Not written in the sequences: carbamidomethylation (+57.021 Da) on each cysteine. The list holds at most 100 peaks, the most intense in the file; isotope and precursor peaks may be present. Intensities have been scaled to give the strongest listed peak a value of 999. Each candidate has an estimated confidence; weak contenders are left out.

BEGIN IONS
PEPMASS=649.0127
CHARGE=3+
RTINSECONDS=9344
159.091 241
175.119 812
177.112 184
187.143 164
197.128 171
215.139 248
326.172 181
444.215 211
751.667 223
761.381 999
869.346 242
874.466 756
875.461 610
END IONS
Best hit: ITELTATQNVITNELER
P(correct): 90%
Other candidates: none found
Mods: none
Calculated monoisotopic mass: 1944.0164 Da
Error: -0.1 ppm
Explained intensity: 78%
Residues the ladder does not order: I1-T2, E3-V10, T12-E16
Peak labels: 175.119: y1 | 187.143: a2 | 197.128: b2-H2O | 215.139: b2 | 326.172: b3-H2O | 761.381: y6 | 874.466: y7 | 875.461: y7 iso1

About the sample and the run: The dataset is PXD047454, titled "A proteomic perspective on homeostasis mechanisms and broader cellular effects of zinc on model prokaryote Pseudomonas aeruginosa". Sample source (organism): Pseudomonas aeruginosa PAO1. Conditions of this sample: material: cells; medium: M9 minimal medium; time: 16 h (mid-log phase). Enzyme used for proteolysis: trypsin. Source instrument: Q Exactive.